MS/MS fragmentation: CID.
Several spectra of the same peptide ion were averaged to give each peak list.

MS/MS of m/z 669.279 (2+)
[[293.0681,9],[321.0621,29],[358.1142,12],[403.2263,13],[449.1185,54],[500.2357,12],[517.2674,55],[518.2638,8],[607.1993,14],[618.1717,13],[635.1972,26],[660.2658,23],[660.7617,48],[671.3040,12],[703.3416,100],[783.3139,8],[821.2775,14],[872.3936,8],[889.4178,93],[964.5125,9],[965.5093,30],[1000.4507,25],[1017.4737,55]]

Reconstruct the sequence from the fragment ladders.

From precursor m/z 669.279 and charge 2+, the neutral mass comes to 1336.543 Da.

y-ion series, C-terminus onward, starting at 19.018 (water plus a proton):
y? 403.2263: +384.2085 = residues not identified by this step
y? 517.2674: +114.0411 = N
y? 703.3416: +186.0742 = W
y? 889.4178: +186.0762 = W
y? 1017.4737: +128.0559 = Q
Mass difference, last y ion to MH+: 320.08 = residues not identified by this step

b ions read from the N-terminal end; the starting point is a proton (1.007):
b? 321.0621: +320.0548 = residues not identified by this step
b? 449.1185: +128.0564 = Q
b? 635.1972: +186.0787 = W
b? 821.2775: +186.0803 = W

Combined: [gap 320.0548]QWWN[gap 384.2085]. These steps give only the mass of each gap.

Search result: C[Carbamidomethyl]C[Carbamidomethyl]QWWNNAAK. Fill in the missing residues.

320.0548 = C[Carbamidomethyl]C[Carbamidomethyl] (calculated 320.061)
384.2085 = NAAK (calculated 384.212)
Total: 1336.544 Da calculated, 1336.543 Da from the precursor.

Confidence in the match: high, 99%
Fragment ions: 293.0681: a2, 321.0621: b2, 403.2263: y4, 449.1185: b3, 500.2357: y5-17, 517.2674: y5, 518.2638: y5 13C, 607.1993: a4, 618.1717: b4-17, 635.1972: b4, 660.2658: parent-18^2, 660.7617: parent-17^2, 703.3416: y6, 821.2775: b5, 872.3936: y7-17, 889.4178: y7, 1000.4507: y8-17, 1017.4737: y8